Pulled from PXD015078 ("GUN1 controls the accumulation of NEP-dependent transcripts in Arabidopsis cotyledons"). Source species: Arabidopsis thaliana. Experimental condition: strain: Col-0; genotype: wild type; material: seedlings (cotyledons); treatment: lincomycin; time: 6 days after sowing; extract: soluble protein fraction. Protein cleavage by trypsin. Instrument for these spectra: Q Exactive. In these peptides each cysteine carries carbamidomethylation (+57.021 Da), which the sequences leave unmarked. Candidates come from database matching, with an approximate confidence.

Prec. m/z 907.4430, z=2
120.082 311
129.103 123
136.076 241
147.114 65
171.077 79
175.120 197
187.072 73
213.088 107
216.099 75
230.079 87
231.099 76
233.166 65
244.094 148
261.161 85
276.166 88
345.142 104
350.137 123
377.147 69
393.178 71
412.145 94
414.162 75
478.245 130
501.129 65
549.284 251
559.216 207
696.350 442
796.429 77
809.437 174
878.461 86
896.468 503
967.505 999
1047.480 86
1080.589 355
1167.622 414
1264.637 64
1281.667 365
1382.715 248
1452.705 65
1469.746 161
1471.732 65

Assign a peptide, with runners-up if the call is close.
GGETSTNSIASIFAW[+15.9949]TR (confidence 90%)

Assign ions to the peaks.
120.08: imm F
175.12: y1
187.07: internal GE
213.09: internal ET-H2O
216.10: a3
231.10: internal ET
233.17: internal IF-CO
244.09: b3
261.16: internal IF
276.17: y2
345.14: b4
414.16: b5-H2O
478.25: y3
549.28: y4
696.35: y5
809.44: y6
878.46: y7-H2O
896.47: y7
967.51: y8
1080.59: y9
1167.62: y10
1264.64: y11-NH3
1281.67: y11
1382.72: y12
1469.75: y13

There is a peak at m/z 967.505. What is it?
m/z 967.505: y8, the last 8 residues (ASIFAWTR), charge 1+.

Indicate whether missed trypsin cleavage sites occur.
No missed sites.

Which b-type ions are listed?
b3 and b4.

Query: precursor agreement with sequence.
We calculate m/z 907.4394, so the error is +4.0 ppm.